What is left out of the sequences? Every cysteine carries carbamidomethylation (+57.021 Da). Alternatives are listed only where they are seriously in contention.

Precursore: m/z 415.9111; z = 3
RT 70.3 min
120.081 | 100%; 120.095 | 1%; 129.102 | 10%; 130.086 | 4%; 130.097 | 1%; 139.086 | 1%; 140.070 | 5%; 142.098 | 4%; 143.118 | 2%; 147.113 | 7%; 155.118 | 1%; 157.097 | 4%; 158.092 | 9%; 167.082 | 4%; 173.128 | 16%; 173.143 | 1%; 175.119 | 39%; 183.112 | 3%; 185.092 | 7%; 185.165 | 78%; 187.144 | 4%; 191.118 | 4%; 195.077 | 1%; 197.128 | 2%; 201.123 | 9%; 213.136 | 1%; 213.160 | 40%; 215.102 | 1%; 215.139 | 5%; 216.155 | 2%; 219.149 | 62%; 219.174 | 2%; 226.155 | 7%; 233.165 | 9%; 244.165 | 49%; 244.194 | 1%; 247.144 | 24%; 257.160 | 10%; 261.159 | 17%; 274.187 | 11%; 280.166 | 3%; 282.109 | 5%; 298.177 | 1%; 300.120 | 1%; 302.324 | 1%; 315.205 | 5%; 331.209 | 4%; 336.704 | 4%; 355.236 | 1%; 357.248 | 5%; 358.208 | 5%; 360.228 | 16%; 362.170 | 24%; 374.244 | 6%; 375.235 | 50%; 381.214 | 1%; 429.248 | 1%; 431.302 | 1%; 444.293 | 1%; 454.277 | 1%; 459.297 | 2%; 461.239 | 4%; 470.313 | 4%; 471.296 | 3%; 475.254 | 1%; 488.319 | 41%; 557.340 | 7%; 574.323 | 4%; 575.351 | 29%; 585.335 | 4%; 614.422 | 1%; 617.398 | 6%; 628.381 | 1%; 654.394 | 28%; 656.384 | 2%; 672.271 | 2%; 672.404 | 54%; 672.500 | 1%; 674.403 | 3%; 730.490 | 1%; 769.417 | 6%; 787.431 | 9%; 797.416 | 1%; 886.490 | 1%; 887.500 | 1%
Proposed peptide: IVFVDPSLTVR 99%
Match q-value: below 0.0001 | Source protein: Anterior gradient protein 2 homolog (Agr2, O88312) | Position in protein: 128-138 | Measured neutral mass: 1244.711 Da
Explained peaks:
immonium F 120.081
internal PS-CO 157.097
y1-NH3 158.092
internal PS-H2O 167.082
internal SL-CO 173.128
y1 175.119
internal SL-H2O 183.112
internal PS 185.092
a2 185.165
internal LT-CO 187.144
internal LT-H2O 197.128
internal SL 201.123
b2 213.160
internal VD 215.102
internal LT 215.139
internal VF-CO 219.149
internal VF 247.144
y2-NH3 257.160
y2 274.187
internal PSL-H2O 280.166
internal DPS-H2O 282.109
internal PSL 298.177
internal DPS 300.120
y6++ 336.704
y3-NH3 358.208
b3 360.228
internal FVD 362.170
y3 375.235
a4 431.302
b4 459.297
internal VFVD 461.239
y4-H2O 470.313
y4-NH3 471.296
y4 488.319
y5-H2O 557.340
b5 574.323
y5 575.351
y6-H2O 654.394
y6 672.404
y7-H2O 769.417
y7 787.431
y8 886.490
y8 iso1 887.500

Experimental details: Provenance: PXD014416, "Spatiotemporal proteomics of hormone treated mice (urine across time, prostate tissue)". Sampled organism(s): Mus musculus. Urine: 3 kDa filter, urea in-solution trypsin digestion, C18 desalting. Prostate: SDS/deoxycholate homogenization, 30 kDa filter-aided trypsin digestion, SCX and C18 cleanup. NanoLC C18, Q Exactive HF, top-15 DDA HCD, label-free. Experimental condition: material: prostate; treatment: untreated; time: 8 weeks. Protease used: trypsin. Fragmentation mode: HCD.